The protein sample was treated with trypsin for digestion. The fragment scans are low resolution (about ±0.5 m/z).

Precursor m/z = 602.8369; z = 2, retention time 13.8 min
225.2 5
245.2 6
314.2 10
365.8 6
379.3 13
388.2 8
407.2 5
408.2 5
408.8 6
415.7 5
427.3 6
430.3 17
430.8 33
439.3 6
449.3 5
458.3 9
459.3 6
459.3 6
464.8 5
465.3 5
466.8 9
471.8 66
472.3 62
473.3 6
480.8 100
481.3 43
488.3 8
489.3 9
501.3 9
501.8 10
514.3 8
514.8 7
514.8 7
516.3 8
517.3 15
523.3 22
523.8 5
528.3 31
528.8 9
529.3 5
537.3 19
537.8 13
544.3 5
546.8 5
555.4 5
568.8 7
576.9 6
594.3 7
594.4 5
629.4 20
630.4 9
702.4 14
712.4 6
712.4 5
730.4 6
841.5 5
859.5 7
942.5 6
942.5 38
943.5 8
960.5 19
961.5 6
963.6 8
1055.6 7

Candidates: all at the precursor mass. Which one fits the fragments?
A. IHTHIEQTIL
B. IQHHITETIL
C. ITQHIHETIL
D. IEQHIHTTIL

(B)
A count of matched b and y ions gives 9 for A, 12 for B, 8 for C and 8 for D.

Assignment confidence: 99%
Assignments:
- b2-NH3, 225.2
- y2, 245.2
- b3, 379.3
- b7 2+, 430.3
- y4-NH3, 458.3
- b8 2+, 480.8
- a4, 488.3
- b4, 516.3
- b9 2+ or y9-H2O 2+, 537.3
- b5, 629.4
- b5 M+1, 630.4
- a6, 702.4
- b6-H2O, 712.4
- b6, 730.4
- b7-H2O, 841.5
- b7, 859.5
- b8-H2O, 942.5
- b8, 960.5
- b8 M+1, 961.5
- y8, 963.6
- b9-H2O, 1055.6